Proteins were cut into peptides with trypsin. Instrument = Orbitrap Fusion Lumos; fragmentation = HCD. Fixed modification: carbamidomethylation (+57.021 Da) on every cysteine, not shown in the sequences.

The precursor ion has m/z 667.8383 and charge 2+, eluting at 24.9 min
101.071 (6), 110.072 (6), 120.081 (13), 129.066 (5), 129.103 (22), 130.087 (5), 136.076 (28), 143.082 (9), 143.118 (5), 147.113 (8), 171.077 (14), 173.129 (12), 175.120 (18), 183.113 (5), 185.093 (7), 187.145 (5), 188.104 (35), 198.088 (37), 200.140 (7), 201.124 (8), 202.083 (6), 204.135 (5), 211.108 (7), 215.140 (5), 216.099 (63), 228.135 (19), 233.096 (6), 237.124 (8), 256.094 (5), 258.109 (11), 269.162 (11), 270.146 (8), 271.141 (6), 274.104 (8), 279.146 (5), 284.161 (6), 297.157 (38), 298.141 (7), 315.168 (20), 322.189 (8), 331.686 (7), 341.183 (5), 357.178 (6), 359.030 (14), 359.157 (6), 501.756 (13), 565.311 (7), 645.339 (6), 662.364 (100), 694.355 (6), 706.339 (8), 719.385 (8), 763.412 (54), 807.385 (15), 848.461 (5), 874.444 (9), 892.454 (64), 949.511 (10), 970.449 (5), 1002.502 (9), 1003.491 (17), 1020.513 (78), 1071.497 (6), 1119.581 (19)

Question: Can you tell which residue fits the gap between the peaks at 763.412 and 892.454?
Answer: That is a gap of 129.042, so it matches glutamate (E) (residue mass 129.043).

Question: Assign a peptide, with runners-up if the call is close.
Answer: NTVQETPGSVFR
Confidence in the match: very high

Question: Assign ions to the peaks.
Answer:
y1 175.120
y2 322.189
y5 565.311
y6 662.364
y6++ 331.686
y7 763.412
y8 892.454
y9 1020.513
y10 1119.581
b2 216.099
b3 315.168
y6-NH3 645.339
y8-H2O 874.444
y9-H2O 1002.502
y9-NH3 1003.491
y9-H2O++ 501.756
b2-H2O 198.088
b3-H2O 297.157
b3-NH3 298.141
a2 188.104
internal-TV-CO 173.129
internal-TV-H2O 183.113
internal-VQ-CO 200.140
internal-TV 201.124
internal-VQ 228.135
internal-QE 258.109
internal-PGSV 341.183
internal-VQE 357.178
internal-QET 359.157
imm(Q) 101.071
imm(F) 120.081

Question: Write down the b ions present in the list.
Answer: b2 and b3.